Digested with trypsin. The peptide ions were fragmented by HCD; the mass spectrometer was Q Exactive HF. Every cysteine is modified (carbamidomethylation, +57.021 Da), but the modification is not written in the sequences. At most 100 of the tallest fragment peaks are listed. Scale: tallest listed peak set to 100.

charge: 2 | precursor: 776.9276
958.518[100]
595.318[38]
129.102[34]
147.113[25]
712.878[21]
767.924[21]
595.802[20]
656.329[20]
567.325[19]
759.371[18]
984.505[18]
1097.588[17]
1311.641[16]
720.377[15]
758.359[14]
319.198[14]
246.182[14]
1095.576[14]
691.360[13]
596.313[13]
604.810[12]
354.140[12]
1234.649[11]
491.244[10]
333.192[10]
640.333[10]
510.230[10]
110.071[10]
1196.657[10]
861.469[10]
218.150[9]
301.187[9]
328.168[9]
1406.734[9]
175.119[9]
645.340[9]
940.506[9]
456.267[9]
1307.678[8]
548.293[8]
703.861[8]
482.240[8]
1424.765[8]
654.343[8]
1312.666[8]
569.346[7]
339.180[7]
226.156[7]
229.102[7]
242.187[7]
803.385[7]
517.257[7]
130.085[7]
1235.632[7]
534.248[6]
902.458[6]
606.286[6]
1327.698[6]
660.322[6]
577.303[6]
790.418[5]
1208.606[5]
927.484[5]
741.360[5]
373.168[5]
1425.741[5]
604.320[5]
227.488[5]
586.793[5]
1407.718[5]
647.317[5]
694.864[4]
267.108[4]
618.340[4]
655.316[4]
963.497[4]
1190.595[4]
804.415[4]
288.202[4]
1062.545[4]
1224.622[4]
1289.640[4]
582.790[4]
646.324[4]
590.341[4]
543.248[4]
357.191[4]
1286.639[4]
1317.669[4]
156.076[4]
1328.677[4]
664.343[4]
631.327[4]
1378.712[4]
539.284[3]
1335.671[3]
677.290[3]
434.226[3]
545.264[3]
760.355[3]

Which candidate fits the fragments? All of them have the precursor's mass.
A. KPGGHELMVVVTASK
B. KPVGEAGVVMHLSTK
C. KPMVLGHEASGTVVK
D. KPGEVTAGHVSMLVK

Candidate C. b and y ions matched: 7 for A, 7 for B, 22 for C and 10 for D.

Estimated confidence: 0.99
Fragment matches: 147.113 is y1; 246.182 is y2; 590.341 is y6; 790.418 is y8; 927.484 is y9; 984.505 is y10; 1097.588 is y11; 1196.657 is y12; 1327.698 is y13; 664.343 is y13(2+); 1424.765 is y14; 712.878 is y14(2+); 226.156 is b2; 357.191 is b3; 456.267 is b4; 569.346 is b5; 963.497 is b9; 1208.606 is b12; 604.810 is b12(2+); 1307.678 is b13; 654.343 is b13(2+); 1406.734 is b14; 129.102 is y1-18; 130.085 is y1-17; 1407.718 is y14-17; 339.180 is b3-18; 517.257 is b10-17(2+); 1190.595 is b12-18; 595.802 is b12-18(2+); 645.340 is b13-18(2+); 694.864 is b14-18(2+); 767.924 is prec-18(2+); 328.168 is int. PMV; 110.071 is immonium H
Likely also present: IKSEHPGLSIGDTAK (2+), giving 218.150 is y2; 242.187 is b2; 319.198 is y3; 434.226 is y4; 491.244 is y5; 595.318 is b5; 691.360 is y7; 861.469 is y9; 958.518 is y10; 1095.576 is y11; 1224.622 is y12; 1311.641 is y13